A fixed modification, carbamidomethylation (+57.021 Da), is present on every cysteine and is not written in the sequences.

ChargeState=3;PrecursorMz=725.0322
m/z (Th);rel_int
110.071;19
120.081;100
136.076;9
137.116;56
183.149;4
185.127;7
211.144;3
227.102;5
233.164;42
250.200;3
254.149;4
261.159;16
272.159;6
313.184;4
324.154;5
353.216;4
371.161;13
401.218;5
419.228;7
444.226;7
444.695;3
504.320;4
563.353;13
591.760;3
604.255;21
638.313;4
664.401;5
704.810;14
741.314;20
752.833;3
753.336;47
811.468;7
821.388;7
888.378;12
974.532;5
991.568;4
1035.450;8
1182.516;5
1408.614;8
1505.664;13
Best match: FLTGIK(+8)PPEFFFHCMAGR(+10) (almost certain, 99%)
Mods: a heavy SILAC label on K6 and a heavy SILAC label on R18; Chemical formula: C90[13C]12H147N19[15N]6O23S2; Mass error: -0.9 ppm; Source protein: DNA-directed RNA polymerase I subunit RPA1 (POLR1A, O95602); Protein positions: 955-972; Organism: Homo sapiens; Observed mass: 2172.075 Da
Ion assignments: Imm-F 120.081; y12++ 753.336; a2 233.164; y5 604.255; y6 741.314; Imm-H 110.071; b2 261.159; y11++ 704.810; y6++ 371.161; y12 1505.664; y7 888.378; y11 1408.614; y8 1035.450; y4 444.226; y1 185.127; y13++ 821.388; b4 419.228; internal LTG 272.159; b4-H2O 401.218; y9 1182.516; internal PE 227.102; b9-NH3 974.532; internal PPE 324.154; y3 313.184; b9 991.568; internal LTG-H2O 254.149; y16+++ 638.313; y7++ 444.695; internal IK(+8) 250.200; y9++ 591.760

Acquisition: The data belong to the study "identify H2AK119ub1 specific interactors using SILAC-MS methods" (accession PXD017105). The sample analysed here came from Homo sapiens. The study seeks nuclear proteins that bind specifically to nucleosomes carrying H2A lysine 119 monoubiquitination. Immobilised unmodified H2A or H2AK119ub1 mononucleosomes were incubated with SILAC light or heavy 293T nuclear extracts, and the pull-downs were combined and analysed in forward and label-swapped reverse experiments, each in duplicate. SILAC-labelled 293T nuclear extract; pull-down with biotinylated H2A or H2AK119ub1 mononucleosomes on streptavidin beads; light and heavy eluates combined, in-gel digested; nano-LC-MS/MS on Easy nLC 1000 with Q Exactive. Recorded for this sample: strain: HEK293T; material: nuclear extract pull-down; extract: mononucleosome pull-down, in-gel digest; bait: H2AK119ub1 mononucleosome and unmodified H2A mononucleosome mixed. The digest was prepared with trypsin. Data were collected with HCD fragmentation on Q Exactive.